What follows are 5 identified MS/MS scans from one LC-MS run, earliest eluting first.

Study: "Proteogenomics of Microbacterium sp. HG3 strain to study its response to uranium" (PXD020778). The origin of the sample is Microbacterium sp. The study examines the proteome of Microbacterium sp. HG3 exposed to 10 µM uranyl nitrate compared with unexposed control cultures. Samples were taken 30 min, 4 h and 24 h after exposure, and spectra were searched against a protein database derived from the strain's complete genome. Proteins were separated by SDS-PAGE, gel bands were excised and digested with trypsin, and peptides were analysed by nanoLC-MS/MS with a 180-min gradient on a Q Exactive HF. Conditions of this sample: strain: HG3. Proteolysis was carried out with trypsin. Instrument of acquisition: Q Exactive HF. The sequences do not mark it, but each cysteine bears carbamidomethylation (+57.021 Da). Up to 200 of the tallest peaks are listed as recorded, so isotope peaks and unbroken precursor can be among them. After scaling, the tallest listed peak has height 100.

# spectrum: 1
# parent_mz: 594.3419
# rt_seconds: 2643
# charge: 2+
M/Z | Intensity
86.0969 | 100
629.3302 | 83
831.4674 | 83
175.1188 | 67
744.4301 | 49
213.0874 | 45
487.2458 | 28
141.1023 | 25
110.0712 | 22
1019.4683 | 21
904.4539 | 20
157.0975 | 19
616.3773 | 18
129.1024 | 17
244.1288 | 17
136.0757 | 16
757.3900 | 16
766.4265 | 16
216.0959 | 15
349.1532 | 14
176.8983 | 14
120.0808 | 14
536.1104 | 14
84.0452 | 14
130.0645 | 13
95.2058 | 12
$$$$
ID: VGSLSGAVQTLR
Conf.: 0.99
Other possibilities: n/a
Ion assignments:
immonium Q-NH3 84.0452
immonium L/I 86.0969
a2 129.1024
b2 157.0975
y1 175.1188
internal SGA 216.0959
b3 244.1288
y5 616.3773
y7 744.4301
y8 831.4674

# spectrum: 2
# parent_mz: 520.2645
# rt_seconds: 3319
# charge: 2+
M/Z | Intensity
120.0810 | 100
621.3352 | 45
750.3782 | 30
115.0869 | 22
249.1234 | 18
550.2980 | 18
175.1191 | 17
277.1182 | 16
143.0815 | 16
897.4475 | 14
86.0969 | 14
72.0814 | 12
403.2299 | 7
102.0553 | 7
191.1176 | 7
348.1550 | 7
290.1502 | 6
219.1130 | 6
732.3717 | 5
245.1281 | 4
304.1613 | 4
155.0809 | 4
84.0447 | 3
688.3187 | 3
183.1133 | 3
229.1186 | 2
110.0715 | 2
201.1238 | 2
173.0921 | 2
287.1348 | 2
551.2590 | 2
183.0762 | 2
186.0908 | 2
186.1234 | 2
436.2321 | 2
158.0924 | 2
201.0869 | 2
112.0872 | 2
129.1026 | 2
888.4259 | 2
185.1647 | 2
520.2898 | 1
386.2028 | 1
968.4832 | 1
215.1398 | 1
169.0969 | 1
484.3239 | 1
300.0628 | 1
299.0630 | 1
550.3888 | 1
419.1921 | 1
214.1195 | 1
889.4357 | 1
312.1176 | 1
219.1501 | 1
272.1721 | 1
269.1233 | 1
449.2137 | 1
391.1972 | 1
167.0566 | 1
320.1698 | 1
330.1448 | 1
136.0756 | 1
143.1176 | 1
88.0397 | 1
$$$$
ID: AAFEAFVER
Conf.: 0.99
Other possibilities: n/a
Ion assignments:
immonium V 72.0814
immonium E-H2O 84.0447
immonium E 102.0553
immonium R-NH3 112.0872
a2 115.0869
immonium F 120.0810
b2 143.0815
y1-NH3 158.0924
internal EA-CO 173.0921
y1 175.1191
internal EA-H2O 183.0762
internal AF-CO 191.1176
internal EA 201.0869
internal VE-CO 201.1238
internal AF 219.1130
internal VE 229.1186
internal FE-CO 249.1234
internal FE 277.1182
y2-NH3 287.1348
b3 290.1502
y2 304.1613
internal AFE-H2O 330.1448
internal AFE 348.1550
y3-NH3 386.2028
a4 391.1972
y3 403.2299
b4 419.1921
y4 550.2980
y5 621.3352
y6-H2O 732.3717
y6 750.3782
y7 897.4475
y8 968.4832

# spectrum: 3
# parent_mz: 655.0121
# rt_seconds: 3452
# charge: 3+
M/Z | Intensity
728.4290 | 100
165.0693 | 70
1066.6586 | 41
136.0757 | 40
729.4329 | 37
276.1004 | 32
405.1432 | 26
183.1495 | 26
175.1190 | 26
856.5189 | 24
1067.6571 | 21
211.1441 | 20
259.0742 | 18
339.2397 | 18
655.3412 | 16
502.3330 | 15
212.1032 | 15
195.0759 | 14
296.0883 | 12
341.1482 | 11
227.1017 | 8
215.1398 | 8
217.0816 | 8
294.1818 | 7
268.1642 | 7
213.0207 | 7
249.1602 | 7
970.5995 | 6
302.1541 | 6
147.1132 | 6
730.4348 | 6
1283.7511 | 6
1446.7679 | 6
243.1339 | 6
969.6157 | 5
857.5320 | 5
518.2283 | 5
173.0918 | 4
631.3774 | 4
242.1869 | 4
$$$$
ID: M[Oxidation]QELYSEPIKPELITR
Conf.: 0.99
Other possibilities: n/a
Ion assignments:
immonium Y 136.0757
y1 175.1190
internal PI-CO 183.1495
internal PI 211.1441
b2-CH4SO 212.1032
internal IT 215.1398
internal SE 217.0816
internal EP 227.1017
internal IK 242.1869
internal EL 243.1339
b2-NH3 259.0742
b2 276.1004
internal PIK 339.2397
b3 405.1432
y4 502.3330
b4 518.2283
y5 631.3774
y6 728.4290
y6 isotope 729.4329
y6 2nd isotope 730.4348
y7 856.5189
y8 969.6157
y9 1066.6586
y9 isotope 1067.6571

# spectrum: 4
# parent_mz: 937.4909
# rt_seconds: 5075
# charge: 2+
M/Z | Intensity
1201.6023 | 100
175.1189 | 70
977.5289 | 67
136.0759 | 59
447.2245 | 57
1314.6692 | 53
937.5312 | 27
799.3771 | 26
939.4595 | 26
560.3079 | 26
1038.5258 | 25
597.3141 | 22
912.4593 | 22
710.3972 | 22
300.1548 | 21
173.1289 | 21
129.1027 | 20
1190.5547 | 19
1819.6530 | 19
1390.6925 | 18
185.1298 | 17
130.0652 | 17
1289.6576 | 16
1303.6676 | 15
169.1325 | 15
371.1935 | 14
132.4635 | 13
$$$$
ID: LGFELIYVNDLPHSTR
Conf.: 0.99
Other possibilities: n/a
Ion assignments:
immonium Y 136.0759
y1 175.1189
b4 447.2245
b5 560.3079
y5 597.3141
y6 710.3972
y8 939.4595
y9 1038.5258
y10 1201.6023
y11 1314.6692

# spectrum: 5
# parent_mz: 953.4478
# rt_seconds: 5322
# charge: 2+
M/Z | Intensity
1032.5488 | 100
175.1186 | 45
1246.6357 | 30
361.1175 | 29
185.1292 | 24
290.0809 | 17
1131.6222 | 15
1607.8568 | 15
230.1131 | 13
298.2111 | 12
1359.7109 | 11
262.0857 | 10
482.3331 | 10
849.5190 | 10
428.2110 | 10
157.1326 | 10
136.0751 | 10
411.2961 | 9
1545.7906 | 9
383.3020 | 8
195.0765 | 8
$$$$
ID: CEAEGIDVPVADVAASFR
Conf.: 0.90
Other possibilities: n/a
Ion assignments:
y1 175.1186
internal AAS 230.1131
a2 262.0857
b2 290.0809
b3 361.1175
y10 1032.5488
y11 1131.6222
y12 1246.6357
y13 1359.7109
y15 1545.7906